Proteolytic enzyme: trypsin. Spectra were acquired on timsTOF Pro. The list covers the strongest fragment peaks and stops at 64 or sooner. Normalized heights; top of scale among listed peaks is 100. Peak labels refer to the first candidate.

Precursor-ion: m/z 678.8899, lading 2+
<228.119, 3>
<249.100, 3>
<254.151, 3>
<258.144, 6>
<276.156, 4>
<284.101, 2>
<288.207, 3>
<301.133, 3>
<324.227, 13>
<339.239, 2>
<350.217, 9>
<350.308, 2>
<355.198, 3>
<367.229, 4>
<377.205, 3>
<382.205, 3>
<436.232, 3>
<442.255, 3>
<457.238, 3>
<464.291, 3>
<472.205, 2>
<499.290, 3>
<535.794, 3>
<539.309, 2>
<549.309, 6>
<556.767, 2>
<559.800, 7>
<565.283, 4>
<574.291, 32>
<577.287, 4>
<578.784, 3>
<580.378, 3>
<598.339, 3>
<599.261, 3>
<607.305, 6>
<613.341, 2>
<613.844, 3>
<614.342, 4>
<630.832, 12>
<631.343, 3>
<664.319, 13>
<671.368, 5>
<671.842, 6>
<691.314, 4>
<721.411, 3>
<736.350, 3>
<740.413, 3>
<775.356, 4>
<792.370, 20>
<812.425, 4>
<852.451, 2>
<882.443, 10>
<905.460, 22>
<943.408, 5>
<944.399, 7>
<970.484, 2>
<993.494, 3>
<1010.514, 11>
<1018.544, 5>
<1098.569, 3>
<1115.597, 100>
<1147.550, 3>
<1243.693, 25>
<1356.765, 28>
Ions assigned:
276.16,y2
377.21,y3
577.29,y5
664.32,y6
792.37,y7
905.46,y8
1018.54,y9
1115.60,y10
1243.69,y11
339.24,b3
258.14,y2-H2O
775.36,y7-NH3
1098.57,y10-NH3
613.34,y11-H2O²⁺
324.23,internal-PLL
613.84,y11-H2O²⁺ 13C
614.34,y11-H2O²⁺ 13C2
Top hit: IKPLLQSAETEK
Posterior probability: 99%
Mods: none
Calculated monoisotopic mass: 1355.7660 Da
Precursor mass error: -0.6 ppm
Share of listed intensity explained: 49%
Bonds covered: 9 of 11
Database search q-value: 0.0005
Precursor neutral mass: 1355.765 Da